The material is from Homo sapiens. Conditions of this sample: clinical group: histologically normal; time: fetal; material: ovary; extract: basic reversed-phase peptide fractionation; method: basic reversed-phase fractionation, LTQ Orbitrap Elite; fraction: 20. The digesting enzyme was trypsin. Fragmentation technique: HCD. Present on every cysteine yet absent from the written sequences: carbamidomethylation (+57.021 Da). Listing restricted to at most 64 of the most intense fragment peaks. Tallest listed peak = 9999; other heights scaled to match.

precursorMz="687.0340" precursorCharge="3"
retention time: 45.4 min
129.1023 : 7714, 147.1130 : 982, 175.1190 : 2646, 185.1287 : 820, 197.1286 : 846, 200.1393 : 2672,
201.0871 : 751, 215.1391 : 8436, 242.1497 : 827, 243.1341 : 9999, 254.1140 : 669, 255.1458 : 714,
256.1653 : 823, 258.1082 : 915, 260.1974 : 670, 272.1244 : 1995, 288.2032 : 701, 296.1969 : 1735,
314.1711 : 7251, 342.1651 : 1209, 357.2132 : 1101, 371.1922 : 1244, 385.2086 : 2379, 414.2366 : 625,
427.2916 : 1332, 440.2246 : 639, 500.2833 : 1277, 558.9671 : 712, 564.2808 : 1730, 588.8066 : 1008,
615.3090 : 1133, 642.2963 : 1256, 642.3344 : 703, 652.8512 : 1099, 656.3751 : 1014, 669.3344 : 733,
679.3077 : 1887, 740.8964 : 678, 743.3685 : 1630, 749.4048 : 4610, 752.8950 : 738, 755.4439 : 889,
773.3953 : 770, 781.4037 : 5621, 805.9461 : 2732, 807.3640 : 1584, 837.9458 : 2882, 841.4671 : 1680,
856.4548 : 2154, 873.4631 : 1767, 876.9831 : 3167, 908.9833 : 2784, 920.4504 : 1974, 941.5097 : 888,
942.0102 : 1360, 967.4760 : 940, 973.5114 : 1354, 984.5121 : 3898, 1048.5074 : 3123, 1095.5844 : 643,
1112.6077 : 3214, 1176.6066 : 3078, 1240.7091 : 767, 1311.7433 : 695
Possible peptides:
#1 LEAALGEAKKQLQDEM[Oxidation]LR (prob. 99%)
PTMs: oxidation on M16 | Calculated mass: 2058.0779 Da | Mass error: +1.1 ppm | Share of listed intensity explained: 81% | From protein: Prelamin-A/C (LMNA, P02545) | Protein positions: 172-189 | Organism: Homo sapiens | Order not shown by the fragments: E7-A8, E15-M16
Marked peaks: y1 at 175.12, internal AL at 185.13, internal AK at 200.14, internal EA at 201.09, a2 at 215.14, internal QL at 242.15, b2 at 243.13, internal EAA-H2O at 254.11, internal AAL at 256.17, internal GEA at 258.11, internal EAA at 272.12, y2 at 288.20, b3 at 314.17, a4 at 357.21, internal ALGE at 371.19, b4 at 385.21, y4-CH4SO at 500.28, y4 at 564.28, y9^2 at 588.81, y5-CH4SO at 615.31, y10^2 at 652.85, y5 at 679.31, y6-CH4SO at 743.37, y13-CH4SO^2 at 749.40, y12^2 at 752.90, y13^2 at 781.40, y14-CH4SO^2 at 805.95, y6 at 807.36, y14^2 at 837.95, y15-CH4SO^2 at 841.47, y7-CH4SO at 856.45, y15^2 at 873.46, y16-CH4SO^2 at 876.98, y16^2 at 908.98, y7 at 920.45, y17-CH4SO^2 at 941.51, y17-CH4SO^2 13C at 942.01, y17^2 at 973.51, y8-CH4SO at 984.51, y8 at 1048.51, y9-CH4SO at 1112.61, y9 at 1176.61, y10-CH4SO at 1240.71, y11-CH4SO at 1311.74